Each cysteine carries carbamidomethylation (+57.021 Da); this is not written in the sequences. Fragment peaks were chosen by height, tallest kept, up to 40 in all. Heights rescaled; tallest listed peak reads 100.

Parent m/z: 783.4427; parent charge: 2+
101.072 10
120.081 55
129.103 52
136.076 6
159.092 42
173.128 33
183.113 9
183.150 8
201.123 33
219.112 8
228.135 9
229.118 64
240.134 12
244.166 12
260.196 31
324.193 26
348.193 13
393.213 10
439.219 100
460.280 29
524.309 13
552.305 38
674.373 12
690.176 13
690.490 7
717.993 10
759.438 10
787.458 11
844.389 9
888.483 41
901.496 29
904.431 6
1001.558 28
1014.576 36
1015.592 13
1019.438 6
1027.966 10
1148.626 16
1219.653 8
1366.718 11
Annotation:
101.072 → immonium Q
183.113 → a2
260.196 → y2
324.193 → b3
439.219 → b4
460.280 → y4
524.309 → a5
552.305 → b5
674.373 → y6
787.458 → y7
901.496 → y8
1014.576 → y9
Best hit: [Gln->pyro-Glu]-QVLDILNIDVAEKI
Confidence: secure, 99%
Competing matches: none close
Modifications: cyclisation to pyroglutamate on the N-terminus; Calculated mass: 1564.8712 Da; Bonds covered: 8 of 13; Protein match: arginine--tRNA ligase (Tb11.46.0008, Q386W0); Protein positions: 679-692; Protein's organism: Trypanosoma brucei

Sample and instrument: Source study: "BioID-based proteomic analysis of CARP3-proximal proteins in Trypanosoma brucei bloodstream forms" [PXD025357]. Sample organism: Trypanosoma brucei. Sample conditions: material: cells; time: bloodstream form. For digestion, trypsin was used. Instrument used: Q Exactive. Processing: isotope clusters collapsed and converted to charge 1; other peaks left as measured.